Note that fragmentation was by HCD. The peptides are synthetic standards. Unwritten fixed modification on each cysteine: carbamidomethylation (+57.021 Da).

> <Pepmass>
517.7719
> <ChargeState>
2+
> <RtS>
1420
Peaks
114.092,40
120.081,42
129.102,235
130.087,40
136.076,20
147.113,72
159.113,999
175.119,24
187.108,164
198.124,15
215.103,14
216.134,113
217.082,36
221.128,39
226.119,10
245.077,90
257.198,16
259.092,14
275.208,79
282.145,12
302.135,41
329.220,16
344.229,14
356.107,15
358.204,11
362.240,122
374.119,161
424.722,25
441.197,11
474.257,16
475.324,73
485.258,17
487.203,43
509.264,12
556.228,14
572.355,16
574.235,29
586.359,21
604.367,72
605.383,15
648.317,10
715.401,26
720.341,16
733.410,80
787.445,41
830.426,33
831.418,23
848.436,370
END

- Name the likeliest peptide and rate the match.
  SVDEELSKK, confident, 99%

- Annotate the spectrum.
    147.113 y1
  275.208 y2
  362.240 y3
  475.324 y4
  604.367 y5
  733.410 y6
  848.436 y7
  424.722 y7++
  474.257 y8++
  187.108 b2
  302.135 b3
  129.102 y1-H2O
  130.087 y1-NH3
  257.198 y2-H2O
  344.229 y3-H2O
  586.359 y5-H2O
  715.401 y6-H2O
  358.204 y6-H2O++
  830.426 y7-H2O
  831.418 y7-NH3
  159.113 a2
  509.264 prec-NH3++
  198.124 internal SK-H2O
  215.103 internal VD
  216.134 internal SK
  217.082 internal DE-CO
  245.077 internal DE
  259.092 internal EE
  329.220 internal LSK
  356.107 internal DEE-H2O
  374.119 internal DEE
  487.203 internal DEEL

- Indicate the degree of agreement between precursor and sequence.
  A theoretical m/z of 517.7719 puts the error at +0.1 ppm.